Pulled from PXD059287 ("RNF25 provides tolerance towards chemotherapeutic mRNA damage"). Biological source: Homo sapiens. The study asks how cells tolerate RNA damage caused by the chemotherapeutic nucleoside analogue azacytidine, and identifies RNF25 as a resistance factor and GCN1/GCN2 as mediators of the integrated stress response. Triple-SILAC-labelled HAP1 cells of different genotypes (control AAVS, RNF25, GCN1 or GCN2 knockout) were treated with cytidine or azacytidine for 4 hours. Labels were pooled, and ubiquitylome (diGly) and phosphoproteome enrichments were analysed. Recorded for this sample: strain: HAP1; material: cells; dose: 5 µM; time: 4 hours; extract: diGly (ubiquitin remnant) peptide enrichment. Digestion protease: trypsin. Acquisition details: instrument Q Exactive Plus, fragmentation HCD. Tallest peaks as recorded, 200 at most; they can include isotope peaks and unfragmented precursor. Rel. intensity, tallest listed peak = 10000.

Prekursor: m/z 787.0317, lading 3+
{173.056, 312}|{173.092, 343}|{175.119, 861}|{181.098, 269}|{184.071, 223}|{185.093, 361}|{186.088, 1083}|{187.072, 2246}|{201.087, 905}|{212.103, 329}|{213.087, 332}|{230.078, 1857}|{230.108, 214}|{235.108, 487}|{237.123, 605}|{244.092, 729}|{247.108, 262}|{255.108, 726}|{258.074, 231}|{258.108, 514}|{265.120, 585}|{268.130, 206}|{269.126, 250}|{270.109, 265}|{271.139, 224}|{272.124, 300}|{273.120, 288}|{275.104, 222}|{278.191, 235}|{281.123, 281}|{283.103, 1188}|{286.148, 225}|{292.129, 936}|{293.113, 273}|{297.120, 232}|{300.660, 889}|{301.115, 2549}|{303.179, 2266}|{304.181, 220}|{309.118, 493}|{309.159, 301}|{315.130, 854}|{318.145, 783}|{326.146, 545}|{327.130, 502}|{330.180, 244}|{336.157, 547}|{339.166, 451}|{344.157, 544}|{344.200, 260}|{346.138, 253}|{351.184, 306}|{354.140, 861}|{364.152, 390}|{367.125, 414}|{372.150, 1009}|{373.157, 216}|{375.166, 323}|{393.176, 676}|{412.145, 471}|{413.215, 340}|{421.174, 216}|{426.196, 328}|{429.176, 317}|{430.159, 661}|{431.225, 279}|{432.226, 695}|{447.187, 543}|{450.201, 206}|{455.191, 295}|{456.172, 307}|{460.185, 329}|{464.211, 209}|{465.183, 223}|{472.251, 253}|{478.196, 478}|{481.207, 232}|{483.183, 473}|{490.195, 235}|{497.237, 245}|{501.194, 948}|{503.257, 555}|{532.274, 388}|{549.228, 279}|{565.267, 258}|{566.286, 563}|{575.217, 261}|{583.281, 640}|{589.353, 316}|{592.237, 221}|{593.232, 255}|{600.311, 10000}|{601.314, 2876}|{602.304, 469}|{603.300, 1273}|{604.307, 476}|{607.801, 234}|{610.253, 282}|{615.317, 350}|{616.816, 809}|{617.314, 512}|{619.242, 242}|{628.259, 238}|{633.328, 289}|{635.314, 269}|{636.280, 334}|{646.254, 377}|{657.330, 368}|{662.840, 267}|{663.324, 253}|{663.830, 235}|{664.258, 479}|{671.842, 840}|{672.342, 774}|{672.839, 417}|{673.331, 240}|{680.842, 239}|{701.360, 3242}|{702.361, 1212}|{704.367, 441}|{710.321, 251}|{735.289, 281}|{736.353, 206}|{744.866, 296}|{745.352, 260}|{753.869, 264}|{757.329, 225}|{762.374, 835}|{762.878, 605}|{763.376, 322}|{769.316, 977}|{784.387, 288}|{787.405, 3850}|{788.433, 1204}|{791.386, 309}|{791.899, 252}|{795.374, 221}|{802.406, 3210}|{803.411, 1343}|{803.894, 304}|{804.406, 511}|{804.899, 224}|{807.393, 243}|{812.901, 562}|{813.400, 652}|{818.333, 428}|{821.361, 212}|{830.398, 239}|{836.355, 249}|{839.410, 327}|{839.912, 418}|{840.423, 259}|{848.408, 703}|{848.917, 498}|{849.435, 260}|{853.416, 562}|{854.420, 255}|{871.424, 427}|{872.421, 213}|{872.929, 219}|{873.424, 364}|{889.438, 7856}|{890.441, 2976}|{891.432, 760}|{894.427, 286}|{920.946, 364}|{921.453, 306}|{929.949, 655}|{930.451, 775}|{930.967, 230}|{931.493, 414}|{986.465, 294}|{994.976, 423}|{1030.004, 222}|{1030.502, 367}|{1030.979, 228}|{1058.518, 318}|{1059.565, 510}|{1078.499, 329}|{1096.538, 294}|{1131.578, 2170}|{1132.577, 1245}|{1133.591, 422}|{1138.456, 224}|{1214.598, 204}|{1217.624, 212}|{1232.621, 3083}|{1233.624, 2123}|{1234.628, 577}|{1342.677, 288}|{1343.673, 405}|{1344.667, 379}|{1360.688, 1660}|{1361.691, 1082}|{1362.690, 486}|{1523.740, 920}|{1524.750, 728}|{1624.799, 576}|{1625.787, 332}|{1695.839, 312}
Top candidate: ADGGAEYATYQTK(gg)STTPAEQR
Estimated probability: 0.99
Elemental formula: C98H151N29O39
Mass error: +0.4 ppm
Cleavages seen: 19 of 20
Observed mass: 2358.073 Da
Residues the ladder does not order: A1-D2
Interpreted peaks: 600.311 y5, 889.438 y8, 701.360 y6, 802.406 y7, 1232.621 y10, 890.441 y8 isotope, 601.314 y5 isotope, 301.115 b4, 303.179 y2, 187.072 b2, 1131.578 y9, 1233.624 y10 isotope, 230.078 int. DGG, 1360.688 y11, 803.411 y7 isotope, 1132.577 y9 isotope, 702.361 y6 isotope, 283.103 b4-H2O, 186.088 int. GGA, 1361.691 y11 isotope, 372.150 b5, 501.194 b6, 292.129 int. YQ, 1523.740 y12, 201.087 int. AE, 300.660 y5^2+, 354.140 b5-H2O, 175.119 y1, 315.130 int. GGAE, 671.842 y11-H2O^2+, 762.374 y12^2+, 616.816 y10^2+, 318.145 int. YAT-H2O, 930.451 y15^2+ isotope, 672.342 y11-H2O^2+ isotope, 244.092 b3, 1524.750 y12 isotope, 848.408 y14^2+, 432.226 y3, 393.176 int. TYQ, 929.949 y15^2+, 813.400 y13^2+ isotope, 583.281 y5-NH3, 237.123 int. TY-CO, 762.878 y12^2+ isotope, 265.120 int. TY, 1234.628 y10 2nd isotope, 1624.799 y13, 566.286 y9^2+, 812.901 y13^2+, 503.257 y4, 336.157 int. YAT, 344.157 a5, 258.108 int. EQ, 617.314 y10^2+ isotope, 235.108 int. YA, 1362.690 y11 2nd isotope, 664.258 b7, 483.183 b6-H2O, 818.333 b9-H2O, 871.424 y8-H2O, 839.912 y14-NH3^2+, 672.839 y11-H2O^2+ 2nd isotope, 1343.673 y11-NH3, 364.152 int. AEY, 532.274 int. TK(gg)ST, 1344.667 y11-NH3 isotope, 646.254 b7-H2O, 1030.502 y17^2+ isotope, 920.946 y15-H2O^2+, 173.092 int. AT, 413.215 int. TK(gg)S-H2O, 1078.499 y19-NH3^2+, 426.196 int. PAEQ, 839.410 y14-H2O^2+, 375.166 int. TYQ-H2O, 763.376 y12^2+ 2nd isotope, 1058.518 y18^2+, 1695.839 y14, 173.056 int. DG, 351.184 y6^2+, 921.453 y15-H2O^2+ isotope, 803.894 y13-H2O^2+, 273.120 a4, 784.387 y7-H2O, 1342.677 y11-H2O, 735.289 b8, 431.225 int. TK(gg)S, 293.113 int. EY, 635.314 int. YQTK(gg), 753.869 y12-NH3^2+, 247.108 int. TY-H2O, 472.251 int. QTK(gg), 346.138 int. AEY-H2O, 836.355 b9, 330.180 int. K(gg)S, 680.842 y11^2+, 286.148 y2-NH3, 275.104 int. EY-H2O, 1030.004 y17^2+, 304.181 y2 isotope, 421.174 int. GAEY, 373.157 b5 isotope, 872.421 y8-H2O isotope, 821.361 b15-NH3^2+, 464.211 int. ATYQ, 1214.598 y10-H2O